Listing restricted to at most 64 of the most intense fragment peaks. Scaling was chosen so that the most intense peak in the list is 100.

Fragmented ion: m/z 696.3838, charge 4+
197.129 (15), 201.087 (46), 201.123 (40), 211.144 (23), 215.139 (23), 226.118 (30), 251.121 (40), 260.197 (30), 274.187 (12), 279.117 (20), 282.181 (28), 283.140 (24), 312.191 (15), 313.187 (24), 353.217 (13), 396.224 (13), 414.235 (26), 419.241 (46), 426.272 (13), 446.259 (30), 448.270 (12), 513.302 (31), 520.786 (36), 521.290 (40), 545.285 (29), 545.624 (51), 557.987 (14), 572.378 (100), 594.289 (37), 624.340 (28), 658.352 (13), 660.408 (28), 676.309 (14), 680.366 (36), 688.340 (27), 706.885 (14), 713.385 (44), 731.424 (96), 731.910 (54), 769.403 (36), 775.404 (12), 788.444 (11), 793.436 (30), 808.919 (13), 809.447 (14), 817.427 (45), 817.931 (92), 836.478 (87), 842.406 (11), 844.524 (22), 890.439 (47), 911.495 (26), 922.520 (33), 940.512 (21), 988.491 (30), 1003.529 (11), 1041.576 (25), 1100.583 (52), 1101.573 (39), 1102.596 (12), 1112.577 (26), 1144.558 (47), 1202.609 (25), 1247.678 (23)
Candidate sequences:
#1 AEN[Deamidated]GKLVINGNPITIFQERDPSKIK - 90%
Mods: deamidation on N3
Formula: C123H204N34O39
Calculated mass: 2781.5025 Da
Explained intensity: 26%
Bond coverage: 8 of 24
Source protein: Glyceraldehyde-3-phosphate dehydrogenase (GAPDH, P04406)
Location: 62-86
Measured neutral mass: 2781.506 Da
Matched peaks: [(201.087, "b2"), (251.121, "b5^2+"), (260.197, "y2"), (312.191, "internal PIT"), (313.187, "internal PSK"), (414.235, "internal N[Deamidated]GKL"), (426.272, "internal PSKI"), (557.987, "y14^3+"), (572.378, "y5"), (624.340, "y10^2+"), (713.385, "b7"), (809.447, "b8-NH3"), (836.478, "y14^2+"), (940.512, "b9"), (1247.678, "y10")]

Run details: Origin (species): Homo sapiens. Sample conditions: material: colon mucosa biopsy (sigmoid); clinical group: ulcerative colitis (non-inflamed tissue); method: nanoLC C18, Q Exactive Plus, positive DDA, label-free. Protein digestion was performed with trypsin. Spectra were acquired by HCD fragmentation.